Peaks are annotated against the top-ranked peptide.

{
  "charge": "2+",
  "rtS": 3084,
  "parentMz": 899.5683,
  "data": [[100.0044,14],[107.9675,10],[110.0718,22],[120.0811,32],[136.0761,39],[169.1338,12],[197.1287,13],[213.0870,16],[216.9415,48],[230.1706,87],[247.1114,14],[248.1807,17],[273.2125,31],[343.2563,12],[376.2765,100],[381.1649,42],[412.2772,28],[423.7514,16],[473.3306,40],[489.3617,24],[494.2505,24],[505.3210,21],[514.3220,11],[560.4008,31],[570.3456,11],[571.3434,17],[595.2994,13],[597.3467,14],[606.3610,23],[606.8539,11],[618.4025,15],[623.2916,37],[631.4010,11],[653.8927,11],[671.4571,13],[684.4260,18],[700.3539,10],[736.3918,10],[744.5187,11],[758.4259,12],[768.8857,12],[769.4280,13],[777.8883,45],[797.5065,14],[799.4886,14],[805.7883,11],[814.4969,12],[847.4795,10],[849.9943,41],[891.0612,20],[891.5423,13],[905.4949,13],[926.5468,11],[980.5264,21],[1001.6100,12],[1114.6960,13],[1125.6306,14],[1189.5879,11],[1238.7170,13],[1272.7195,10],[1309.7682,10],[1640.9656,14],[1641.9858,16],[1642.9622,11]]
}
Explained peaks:
376.28 → y1 +K[TMT6plex]
489.36 → y2 +L
560.40 → y3 +A
744.52 → y5 +AI
1001.61 → y7 +EQ
1114.70 → y8 +L
514.32 → b3 +[TMT6plex]-GNL
571.34 → b4 +G
684.43 → b5 +L
797.51 → b6 +L
926.55 → b7 +E
1125.63 → b9 +QA
1238.72 → b10 +I
1309.77 → b11 +A
891.06 → parent-NH3²⁺
230.17 → cleaved tag
Plausible peptides: {"[TMT6plex]-GNLGLLEQAIALK[TMT6plex]": "very high, 99%"}
Modified residues: a TMT 6/10/11-plex tag on the N-terminus and a TMT 6/10/11-plex tag on K13
Formula: C76[13C]8H146N18[15N]2O22
Theoretical neutral mass: 1797.1130 Da
Error: +5.0 ppm
Matched intensity: 31%
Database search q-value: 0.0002
Protein match: Myelin transcription factor 1 (Myt1, A0ABK0LH20)
Position in protein: 435-447
Residues the ladder does not order: G1-L3

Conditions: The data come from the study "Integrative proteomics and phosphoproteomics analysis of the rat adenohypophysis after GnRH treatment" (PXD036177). Organism: Rattus norvegicus. The study asks how gonadotropin-releasing hormone (GnRH) stimulation changes protein abundance and protein phosphorylation in the rat adenohypophysis, in relation to FSH synthesis and secretion. Male rats received a GnRH analog (gonadorelin) or served as negative controls, three pooled replicates per group. Samples were TMT-labelled, combined, fractionated by high-pH HPLC and analysed for the proteome and an IMAC-enriched phosphoproteome. Recorded for this sample: material: adenohypophysis; multiplexed conditions: negative control and GnRH (gonadorelin) treated. Proteins were subjected to digestion with trypsin. The mass spectrometer used was Q Exactive HF, with HCD as the fragmentation method.